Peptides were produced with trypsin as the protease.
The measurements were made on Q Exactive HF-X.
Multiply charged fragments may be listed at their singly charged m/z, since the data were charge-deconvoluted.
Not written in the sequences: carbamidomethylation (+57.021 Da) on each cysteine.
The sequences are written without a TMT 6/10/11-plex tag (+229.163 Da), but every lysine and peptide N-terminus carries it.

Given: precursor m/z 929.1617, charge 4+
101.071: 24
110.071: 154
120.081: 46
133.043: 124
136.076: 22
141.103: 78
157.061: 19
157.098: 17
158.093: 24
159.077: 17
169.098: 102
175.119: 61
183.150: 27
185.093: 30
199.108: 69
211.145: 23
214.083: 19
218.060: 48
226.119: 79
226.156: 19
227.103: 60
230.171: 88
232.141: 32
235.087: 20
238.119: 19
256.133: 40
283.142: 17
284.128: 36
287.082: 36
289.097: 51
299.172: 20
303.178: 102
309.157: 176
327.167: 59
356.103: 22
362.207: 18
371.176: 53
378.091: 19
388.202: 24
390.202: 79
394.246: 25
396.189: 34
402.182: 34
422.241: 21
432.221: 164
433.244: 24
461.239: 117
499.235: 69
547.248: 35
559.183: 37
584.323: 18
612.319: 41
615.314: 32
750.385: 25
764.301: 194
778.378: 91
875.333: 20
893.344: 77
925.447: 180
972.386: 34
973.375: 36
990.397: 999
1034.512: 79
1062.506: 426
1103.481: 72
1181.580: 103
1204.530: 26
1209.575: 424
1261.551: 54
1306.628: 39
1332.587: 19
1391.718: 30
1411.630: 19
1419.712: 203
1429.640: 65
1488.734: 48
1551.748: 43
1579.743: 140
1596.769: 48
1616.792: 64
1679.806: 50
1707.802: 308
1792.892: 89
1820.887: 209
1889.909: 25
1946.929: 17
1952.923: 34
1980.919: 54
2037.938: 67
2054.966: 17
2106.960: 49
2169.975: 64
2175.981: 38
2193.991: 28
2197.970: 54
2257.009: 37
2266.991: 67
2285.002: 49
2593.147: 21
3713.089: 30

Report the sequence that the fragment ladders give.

Taking the precursor at m/z 929.1617 with its charge of 4+, we get a neutral mass of 3712.618 Da.

y series (read from the C-terminus; start 19.018, water plus a proton):
y1 175.119: +156.101 = R
y2 232.141: +57.022 = G
y3 303.178: +71.037 = A
y4 432.221: +129.043 = E
y5 547.248: +115.027 = D
y7 764.301: +217.053 = maybe C(+57.02) + G; order not shown
y8 893.344: +129.043 = E
y9 990.397: +97.053 = P
y10 1103.481: +113.084 = L/I
y11 1204.530: +101.049 = T
y12 1261.551: +57.021 = G
y13 1332.587: +71.036 = A
y14 1429.640: +97.053 = P
Last y ion to MH+: 2283.98 = a stretch that the mass alone does not identify

With a proton (1.007) as the starting point, the b ladder from the N-terminus reads:
b1 390.202: +389.195 = C(+57.02) with the terminal +229.16
b2 461.239: +71.037 = A
b4 615.314: +154.075 = maybe G + P; order not shown
b5 778.378: +163.064 = Y
b6 925.447: +147.069 = F
b7 1062.506: +137.059 = H
b8 1209.575: +147.069 = F
b9 1306.628: +97.053 = P
b10 1419.712: +113.084 = L/I
b11 1579.743: +160.031 = C(+57.02)
b12 1707.802: +128.059 = Q
b13 1820.887: +113.085 = L/I
b14 1980.919: +160.032 = C(+57.02)
b15 2037.938: +57.019 = G
b16 2197.970: +160.032 = C(+57.02)
b17 2285.002: +87.032 = S

Partial sequence: CA[gap 154.075]YFHFPLCQLCGCSPAGTLPE[gap 217.053]DEAGR. Any L could be I.

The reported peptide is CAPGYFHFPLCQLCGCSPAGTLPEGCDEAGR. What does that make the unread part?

PG weighs 154.074, for the gap of 154.075.
GC[Carbamidomethyl] weighs 217.052, for the gap of 217.053.
Whole peptide: calculated 3712.619 Da, measured 3712.618.

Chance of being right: 99%
Peak assignments:
mz,ion
990.397,y9
1062.506,b7
1209.575,b8
1707.802,b12
1820.887,b13
1419.712,b10
764.301,y7
925.447,b6
432.221,y4
110.071,imm(H)
1579.743,b11
133.043,imm(C(cam))
461.239,b2
1181.580,a8
169.098,internal AP
303.178,y3
778.378,b5
1792.892,a13
230.171,intact tag
226.119,internal APG
390.202,b1
1034.512,a7
141.103,internal AP-CO
893.344,y8
1103.481,y10
499.235,internal PLCQ
199.108,internal PE-CO
2037.938,b15
2266.991,b17-H2O
1429.640,y14
2169.975,a16
175.119,y1
227.103,internal PE
327.167,internal PAGT
2197.970,b16
1980.919,b14
1261.551,y12
371.176,internal PLC
289.097,internal CQ
1679.806,a12
2285.002,b17
218.060,internal CG
120.081,imm(F)
1551.748,a11
612.319,internal PLCQL
1306.628,b9
559.183,internal PEGCD
2257.009,a17
973.375,y9-NH3
547.248,y5
402.182,internal LCQ
1952.923,a14
972.386,y9-H2O
615.314,b4
232.141,y2
185.093,internal SP
1391.718,a10
183.150,internal PL-CO
1204.530,y11
750.385,a5
101.071,imm(Q)
433.244,a2
158.093,y1-NH3
211.145,internal PL
136.076,imm(Y)
2593.147,b21-H2O
875.333,y8-H2O
1332.587,y13
378.091,internal CGC
1411.630,y14-H2O
362.207,a1
157.098,internal SP-CO
159.077,internal GT